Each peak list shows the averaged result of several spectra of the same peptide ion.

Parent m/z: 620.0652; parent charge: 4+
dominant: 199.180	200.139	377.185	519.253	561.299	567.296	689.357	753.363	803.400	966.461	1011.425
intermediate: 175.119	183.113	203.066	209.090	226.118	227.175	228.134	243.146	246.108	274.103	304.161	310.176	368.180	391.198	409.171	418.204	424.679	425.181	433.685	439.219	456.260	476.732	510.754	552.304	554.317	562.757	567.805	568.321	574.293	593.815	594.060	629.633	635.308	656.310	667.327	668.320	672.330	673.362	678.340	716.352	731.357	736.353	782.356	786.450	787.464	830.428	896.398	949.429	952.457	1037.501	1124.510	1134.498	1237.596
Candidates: {"ILNKPMNM(cam)QLLGDAQPHTGGER": "low, 55%", "ILNKPM(cam)NMQLLGDAQPHTGGER": "very low, 20%", "(cam)-ILNKPMNMQLLGDAQPHTGGER": "very low, 10%"}
From protein: ATP-dependent RNA helicase DeaD (deaD, P0A9P6)
Species: Escherichia coli
Ion assignments for the leading candidate: 175.119 y1, 199.180 a2, 227.175 b2, 304.161 y2, 368.180 y7-H2O²⁺, 377.185 y7²⁺, 418.204 y4, 476.732 y9²⁺, 519.253 y5, 562.757 y11²⁺, 656.310 y6, 667.327 y13-NH3²⁺, 731.357 y14-NH3²⁺, 753.363 y7, 952.457 y9, 1124.510 y11, 1237.596 y12

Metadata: Biological source: Escherichia coli. Which fragmentation method? HCD.